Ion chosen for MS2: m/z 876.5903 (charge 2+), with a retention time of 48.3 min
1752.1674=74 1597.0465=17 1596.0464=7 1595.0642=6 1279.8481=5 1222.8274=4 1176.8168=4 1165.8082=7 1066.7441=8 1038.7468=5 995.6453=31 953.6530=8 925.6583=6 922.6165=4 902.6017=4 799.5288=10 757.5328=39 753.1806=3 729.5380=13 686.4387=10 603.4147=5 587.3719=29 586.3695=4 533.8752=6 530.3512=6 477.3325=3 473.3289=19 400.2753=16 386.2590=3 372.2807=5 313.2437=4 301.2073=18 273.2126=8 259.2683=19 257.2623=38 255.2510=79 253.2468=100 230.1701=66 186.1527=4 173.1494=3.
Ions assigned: 473.3289 = y2 +PK(+229.16) | 530.3512 = y3 +G | 587.3719 = y4 +G | 686.4387 = y5 +V | 799.5288 = y6 +I | 995.6453 = y8 +PV | 301.2073 = b1 +(+229.16)-A | 400.2753 = b2 +V | 757.5328 = b3 +K(+229.16) | 953.6530 = b5 +PV | 477.3325 = b5++ | 1066.7441 = b6 +I | 533.8752 = b6++ | 1165.8082 = b7 +V | 1222.8274 = b8 +G | 1279.8481 = b9 +G | 273.2126 = a1 | 372.2807 = a2 | 729.5380 = a3 | 925.6583 = a5 | 1038.7468 = a6 | 1752.1674 = precursor | 230.1701 = whole tag
Peptide candidates:
  (+229.16)-AVK(+229.16)PVIVGGPK(+229.16) (0.70)
  (+229.16)-AVK(+229.16)PVLVGGPK(+229.16) (0.30)
Precursor neutral mass: 1751.166 Da

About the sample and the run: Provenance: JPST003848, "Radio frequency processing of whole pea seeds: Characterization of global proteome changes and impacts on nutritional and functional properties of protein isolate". Sampled organism(s): Lathyrus oleraceus subsp. oleraceus. Experimental condition: material: seed protein isolate. The digesting enzyme was trypsin. Acquisition instrument: Q Exactive.